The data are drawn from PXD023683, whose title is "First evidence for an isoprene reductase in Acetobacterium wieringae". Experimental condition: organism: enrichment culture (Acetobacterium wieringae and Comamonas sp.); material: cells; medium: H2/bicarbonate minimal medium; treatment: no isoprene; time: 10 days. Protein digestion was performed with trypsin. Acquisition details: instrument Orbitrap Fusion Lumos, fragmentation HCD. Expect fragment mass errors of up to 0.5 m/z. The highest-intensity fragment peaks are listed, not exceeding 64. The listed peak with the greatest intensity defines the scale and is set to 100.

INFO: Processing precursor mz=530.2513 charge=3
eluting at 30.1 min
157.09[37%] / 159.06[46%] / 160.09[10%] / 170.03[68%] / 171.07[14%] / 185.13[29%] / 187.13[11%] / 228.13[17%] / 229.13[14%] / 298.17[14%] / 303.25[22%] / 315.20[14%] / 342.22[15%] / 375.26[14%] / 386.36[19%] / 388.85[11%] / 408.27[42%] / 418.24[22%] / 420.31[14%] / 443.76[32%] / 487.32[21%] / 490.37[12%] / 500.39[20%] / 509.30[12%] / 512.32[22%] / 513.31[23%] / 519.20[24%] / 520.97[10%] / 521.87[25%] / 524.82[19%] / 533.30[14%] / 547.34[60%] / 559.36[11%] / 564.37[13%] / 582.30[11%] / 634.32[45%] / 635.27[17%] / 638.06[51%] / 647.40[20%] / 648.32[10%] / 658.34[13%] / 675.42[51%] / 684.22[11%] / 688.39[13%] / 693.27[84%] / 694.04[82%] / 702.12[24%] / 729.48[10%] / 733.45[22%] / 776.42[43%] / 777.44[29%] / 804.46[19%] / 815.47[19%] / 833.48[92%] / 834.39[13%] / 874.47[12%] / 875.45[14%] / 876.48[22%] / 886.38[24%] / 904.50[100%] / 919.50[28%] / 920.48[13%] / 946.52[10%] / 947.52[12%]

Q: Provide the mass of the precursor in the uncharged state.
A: First m/z − 1.00728, then × 3: 1587.732 Da.

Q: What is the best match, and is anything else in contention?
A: WQFAHDAVSEDGVK (very high, 99%)

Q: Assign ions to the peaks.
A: 303.25 y(3), 418.24 y(4), 547.34 y(5), 634.32 y(6), 733.45 y(7), 804.46 y(8), 919.50 y(9), 564.37 y(11)++, 638.06 y(12)++, 702.12 y(13)++, 315.20 b(2), 533.30 b(4), 521.87 b(9)++, 298.17 b(2)-NH3, 159.06 imm. W, 635.27 y(6) 13C, 920.48 y(9) 13C

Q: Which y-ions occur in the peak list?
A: y3, y4, y5, y6, y7, y8, y9, y11, y12 and y13.

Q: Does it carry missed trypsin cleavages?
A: No missed sites.